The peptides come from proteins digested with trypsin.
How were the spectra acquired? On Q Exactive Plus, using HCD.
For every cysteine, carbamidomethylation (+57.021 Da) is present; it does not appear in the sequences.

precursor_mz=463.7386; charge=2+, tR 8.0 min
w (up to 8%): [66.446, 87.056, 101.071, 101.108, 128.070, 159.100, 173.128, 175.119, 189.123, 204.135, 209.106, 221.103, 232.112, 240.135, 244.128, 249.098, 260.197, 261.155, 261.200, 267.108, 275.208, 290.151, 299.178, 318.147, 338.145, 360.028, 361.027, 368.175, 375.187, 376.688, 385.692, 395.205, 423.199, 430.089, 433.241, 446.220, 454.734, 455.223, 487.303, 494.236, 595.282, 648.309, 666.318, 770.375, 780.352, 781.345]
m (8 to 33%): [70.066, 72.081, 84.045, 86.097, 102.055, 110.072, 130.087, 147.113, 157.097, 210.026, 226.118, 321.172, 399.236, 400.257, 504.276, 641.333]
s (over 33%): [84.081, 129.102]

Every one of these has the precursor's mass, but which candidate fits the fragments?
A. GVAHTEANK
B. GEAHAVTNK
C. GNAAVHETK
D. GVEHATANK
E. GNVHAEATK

D = GVEHATANK.

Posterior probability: 99%
Ion assignments: y1 at 147.113, y2 at 261.155, y4 at 433.241, y5 at 504.276, y6 at 641.333, y6 2+ at 321.172, y7 at 770.375, y7 2+ at 385.692, b2 at 157.097, b4 at 423.199, b5 at 494.236, b6 at 595.282, b7 at 666.318, b8 at 780.352, y1-NH3 at 130.087, y2-NH3 at 244.128, y7-H2O 2+ at 376.688, b7-H2O at 648.309, a2 at 129.102, a4 at 395.205, p-H2O 2+ at 454.734, p-NH3 2+ at 455.223, internal EH-H2O at 249.098, internal EH at 267.108, internal EHA at 338.145, Imm-V at 72.081, Imm-E-H2O at 84.045, Imm-K-NH3 at 84.081, Imm-N at 87.056, Imm-K at 101.108, Imm-E at 102.055, Imm-H at 110.072